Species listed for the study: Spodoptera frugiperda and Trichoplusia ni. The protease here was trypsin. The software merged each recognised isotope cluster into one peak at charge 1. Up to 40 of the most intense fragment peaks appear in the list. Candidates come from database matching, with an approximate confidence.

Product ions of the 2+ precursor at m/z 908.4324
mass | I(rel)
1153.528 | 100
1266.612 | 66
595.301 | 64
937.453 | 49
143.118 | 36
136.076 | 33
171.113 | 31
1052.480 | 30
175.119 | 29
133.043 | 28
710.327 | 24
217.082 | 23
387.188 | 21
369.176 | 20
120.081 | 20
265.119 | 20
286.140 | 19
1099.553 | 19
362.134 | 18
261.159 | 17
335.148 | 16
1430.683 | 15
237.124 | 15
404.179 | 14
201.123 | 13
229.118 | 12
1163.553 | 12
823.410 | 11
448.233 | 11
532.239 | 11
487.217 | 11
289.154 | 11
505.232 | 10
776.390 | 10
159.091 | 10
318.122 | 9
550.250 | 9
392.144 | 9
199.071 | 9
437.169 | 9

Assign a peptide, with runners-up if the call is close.
GLDTYITDNLDFLC[Carbamidomethyl]R
Confidence: 0.99

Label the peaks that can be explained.
175.119 = y1, 335.148 = y2, 448.233 = y3, 595.301 = y4, 710.327 = y5, 823.410 = y6, 937.453 = y7, 1052.480 = y8, 1153.528 = y9, 1266.612 = y10, 171.113 = b2, 286.140 = b3, 387.188 = b4, 550.250 = b5, 318.122 = y2-NH3, 369.176 = b4-H2O, 532.239 = b5-H2O, 143.118 = a2, 199.071 = internal DT-H2O, 201.123 = internal LD-CO, 217.082 = internal DT, 229.118 = internal LD, 237.124 = internal TY-CO, 261.159 = internal FL, 265.119 = internal TY, 120.081 = imm F, 133.043 = imm C(cam), 136.076 = imm Y

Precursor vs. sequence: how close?
Error in ppm: -0.4 (calculated m/z 908.4327).